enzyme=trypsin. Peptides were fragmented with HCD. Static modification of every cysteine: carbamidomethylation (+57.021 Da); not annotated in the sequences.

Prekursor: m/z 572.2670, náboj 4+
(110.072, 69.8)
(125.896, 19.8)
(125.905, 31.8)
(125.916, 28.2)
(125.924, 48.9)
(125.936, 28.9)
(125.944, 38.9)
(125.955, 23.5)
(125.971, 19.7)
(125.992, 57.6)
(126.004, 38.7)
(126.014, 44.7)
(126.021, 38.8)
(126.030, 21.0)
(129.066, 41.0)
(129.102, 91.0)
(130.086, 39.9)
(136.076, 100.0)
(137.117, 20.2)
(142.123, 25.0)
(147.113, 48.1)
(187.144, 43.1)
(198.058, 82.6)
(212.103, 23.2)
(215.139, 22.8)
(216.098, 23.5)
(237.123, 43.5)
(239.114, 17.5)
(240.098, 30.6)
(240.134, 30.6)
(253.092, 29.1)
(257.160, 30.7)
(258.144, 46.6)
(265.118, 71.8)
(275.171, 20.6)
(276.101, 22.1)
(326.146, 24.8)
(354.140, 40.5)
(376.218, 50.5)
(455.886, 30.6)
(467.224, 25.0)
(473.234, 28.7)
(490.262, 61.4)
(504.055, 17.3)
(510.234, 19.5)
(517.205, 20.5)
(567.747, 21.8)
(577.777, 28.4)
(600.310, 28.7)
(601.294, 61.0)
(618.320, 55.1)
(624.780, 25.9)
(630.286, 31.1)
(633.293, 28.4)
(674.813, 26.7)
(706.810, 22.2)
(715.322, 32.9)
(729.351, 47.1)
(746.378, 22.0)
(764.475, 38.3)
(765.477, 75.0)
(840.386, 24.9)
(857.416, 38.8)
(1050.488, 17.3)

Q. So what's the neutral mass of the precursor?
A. (m/z − 1.00728) × 4 = 2285.039 Da.

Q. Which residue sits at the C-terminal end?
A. Lysine (K)

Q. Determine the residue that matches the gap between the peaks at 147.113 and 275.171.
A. Observed 128.058, residue mass 128.059, matched to glutamine (Q).

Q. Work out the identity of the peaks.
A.
110.072  immonium H
129.102  y1-H2O
130.086  y1-NH3
136.076  immonium Y
147.113  y1
187.144  a2
215.139  b2
216.098  int(SQ)
237.123  y4-NH3 2+
253.092  int(DH)
257.160  y2-H2O
258.144  y2-NH3
275.171  y2
276.101  int(QM[Oxidation])
354.140  int(TDH)
376.218  y3
467.224  b4
473.234  y4-NH3
490.262  y4
517.205  int(TDHY)
600.310  y5-H2O
601.294  y5-NH3
618.320  y5
624.780  b10-NH3 2+
630.286  b5
633.293  b10 2+
706.810  b11 2+
729.351  y6-NH3
746.378  y6
857.416  y7-NH3
1050.488  b8

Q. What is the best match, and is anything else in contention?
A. ITDHYKEYSQM[Oxidation]QQQNTQK (confident, 99%)